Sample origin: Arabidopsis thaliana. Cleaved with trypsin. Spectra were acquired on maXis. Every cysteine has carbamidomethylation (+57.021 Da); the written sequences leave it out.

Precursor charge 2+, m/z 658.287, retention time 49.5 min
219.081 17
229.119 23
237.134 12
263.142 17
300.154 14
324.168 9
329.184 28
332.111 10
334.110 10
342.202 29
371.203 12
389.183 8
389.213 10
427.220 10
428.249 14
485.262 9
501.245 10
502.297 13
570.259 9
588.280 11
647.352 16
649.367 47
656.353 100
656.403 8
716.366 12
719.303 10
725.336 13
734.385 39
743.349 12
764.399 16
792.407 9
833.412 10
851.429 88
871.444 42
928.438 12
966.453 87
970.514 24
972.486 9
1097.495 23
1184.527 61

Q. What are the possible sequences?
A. MSMDSDFLVDR
Confidence: very strong

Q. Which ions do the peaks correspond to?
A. y7 = 851.43, y8 = 966.45, y10 = 1184.53, y5 = 649.37, y9 = 1097.50, b2 = 219.08, y6 = 764.40, y4 = 502.30, y3-H2O = 371.20, y3 = 389.21, y7-H2O = 833.41, SMD internal = 334.11, b3-H2O = 332.11

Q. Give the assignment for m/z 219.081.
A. The m/z 219.081 peak is b2, meaning the first 2 residues (MS), charge 1+.

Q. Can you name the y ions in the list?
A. y3, y4, y5, y6, y7, y8, y9 and y10.

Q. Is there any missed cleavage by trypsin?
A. No, none.